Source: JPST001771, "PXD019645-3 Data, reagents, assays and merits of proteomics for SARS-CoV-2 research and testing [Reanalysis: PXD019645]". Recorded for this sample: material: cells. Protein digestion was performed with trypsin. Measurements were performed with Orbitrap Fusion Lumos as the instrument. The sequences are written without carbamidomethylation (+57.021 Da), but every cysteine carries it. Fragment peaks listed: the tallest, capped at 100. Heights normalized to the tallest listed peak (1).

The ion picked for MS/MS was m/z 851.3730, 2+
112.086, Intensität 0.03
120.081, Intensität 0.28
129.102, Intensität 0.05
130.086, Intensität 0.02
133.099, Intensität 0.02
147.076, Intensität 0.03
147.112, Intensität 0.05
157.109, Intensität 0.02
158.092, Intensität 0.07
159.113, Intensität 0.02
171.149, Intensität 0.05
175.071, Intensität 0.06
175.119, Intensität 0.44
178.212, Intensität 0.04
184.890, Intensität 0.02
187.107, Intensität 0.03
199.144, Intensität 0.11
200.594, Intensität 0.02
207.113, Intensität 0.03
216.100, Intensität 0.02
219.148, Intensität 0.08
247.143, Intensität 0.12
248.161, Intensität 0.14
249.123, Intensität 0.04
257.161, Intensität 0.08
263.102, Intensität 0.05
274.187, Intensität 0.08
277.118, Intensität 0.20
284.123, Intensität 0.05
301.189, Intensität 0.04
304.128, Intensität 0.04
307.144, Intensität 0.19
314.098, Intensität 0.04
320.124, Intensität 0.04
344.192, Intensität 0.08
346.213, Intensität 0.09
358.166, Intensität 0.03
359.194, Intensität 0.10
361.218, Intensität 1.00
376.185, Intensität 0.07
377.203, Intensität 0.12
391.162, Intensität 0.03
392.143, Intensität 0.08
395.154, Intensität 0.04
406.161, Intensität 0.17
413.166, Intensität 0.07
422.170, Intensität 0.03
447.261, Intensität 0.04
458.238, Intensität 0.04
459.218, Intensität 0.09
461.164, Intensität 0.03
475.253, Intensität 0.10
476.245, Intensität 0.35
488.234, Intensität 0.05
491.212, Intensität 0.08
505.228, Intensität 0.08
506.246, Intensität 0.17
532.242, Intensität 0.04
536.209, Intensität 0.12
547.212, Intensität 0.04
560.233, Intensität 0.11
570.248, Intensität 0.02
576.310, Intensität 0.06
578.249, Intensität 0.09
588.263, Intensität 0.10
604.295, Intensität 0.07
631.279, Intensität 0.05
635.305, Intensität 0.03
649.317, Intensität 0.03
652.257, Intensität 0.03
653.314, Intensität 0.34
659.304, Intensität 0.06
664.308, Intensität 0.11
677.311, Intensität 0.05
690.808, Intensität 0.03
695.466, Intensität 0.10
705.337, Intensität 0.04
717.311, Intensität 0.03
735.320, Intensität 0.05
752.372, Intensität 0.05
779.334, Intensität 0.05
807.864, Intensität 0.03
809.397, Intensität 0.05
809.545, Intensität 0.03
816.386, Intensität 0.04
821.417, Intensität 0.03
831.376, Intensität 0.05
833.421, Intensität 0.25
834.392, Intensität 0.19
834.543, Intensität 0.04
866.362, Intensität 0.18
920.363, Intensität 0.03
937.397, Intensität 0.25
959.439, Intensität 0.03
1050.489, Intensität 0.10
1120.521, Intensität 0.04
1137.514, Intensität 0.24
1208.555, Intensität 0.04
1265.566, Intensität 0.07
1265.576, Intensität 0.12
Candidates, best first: {"SSFDGASLASDKNDCK": "very high, 99%"}
Modifications: only the fixed ones; Chemical formula: C68H108N20O29S; Monoisotopic mass: 1700.7312 Da; Matched intensity: 26%; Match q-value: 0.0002; Order not shown by the fragments: none
Fragment assignments: 120.081 is imm. F, 937.397 is y8, 1137.514 is y10, 307.144 is y2, 866.362 is y7, 1265.576 is y12, 536.209 is y4, 664.308 is y5, 1050.489 is y9, 359.194 is internal-SLAS, 175.071 is b2, 129.102 is y1-H2O, 779.334 is y6, 147.112 is y1, 320.124 is internal-FDG, 304.128 is b3-H2O, 547.212 is b6-H2O, 1208.555 is y11, 147.076 is a2, 391.162 is internal-FDGA, 652.257 is b7, 422.170 is y3, 920.363 is y8-NH3, 690.808 is y13++, 807.864 is y15++, 216.100 is internal-GAS, 130.086 is y1-NH3